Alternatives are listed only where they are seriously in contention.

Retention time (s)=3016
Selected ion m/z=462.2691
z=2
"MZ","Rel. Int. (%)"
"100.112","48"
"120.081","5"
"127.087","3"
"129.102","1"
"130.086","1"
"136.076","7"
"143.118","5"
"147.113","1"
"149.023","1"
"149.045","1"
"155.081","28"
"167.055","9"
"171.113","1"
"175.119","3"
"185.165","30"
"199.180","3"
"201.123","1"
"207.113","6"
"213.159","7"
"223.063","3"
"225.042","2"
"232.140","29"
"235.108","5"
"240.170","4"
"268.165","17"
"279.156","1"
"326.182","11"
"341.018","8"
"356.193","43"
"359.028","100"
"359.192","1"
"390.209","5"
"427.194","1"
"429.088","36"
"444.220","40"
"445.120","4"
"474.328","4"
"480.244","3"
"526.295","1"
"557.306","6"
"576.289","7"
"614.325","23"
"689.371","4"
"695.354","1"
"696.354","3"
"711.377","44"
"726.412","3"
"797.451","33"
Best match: VIPGLPDGR, high
Modifications: none
Formula: C41H70N12O12
Intensity explained: 41%
Bond coverage: 6 of 8
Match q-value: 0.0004
From protein: Multifunctional protein CAD (Cad, B2RQC6)
Order not fixed by the main ion series: V1-I2, P6-D7
Annotated peaks: 711.377: y_7 | 356.193: y_7^2 | 444.220: y_4 | 185.165: a_2 | 232.140: y_2 | 614.325: y_6 | 268.165: int IPG | 213.159: b_2 | 557.306: y_5 | 175.119: y_1 | 480.244: int PGLPD | 279.156: y_5^2 | 427.194: y_4-NH3

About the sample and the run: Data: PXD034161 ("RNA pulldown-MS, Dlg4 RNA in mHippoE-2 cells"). This sample is of Mus musculus origin. Conditions of this sample: strain: mHippoE-2; material: hippocampal cell line lysate; extract: RNA pulldown, streptavidin-agarose, biotin elution. Digestion protease: trypsin. Measurements were performed with Q Exactive HF as the instrument.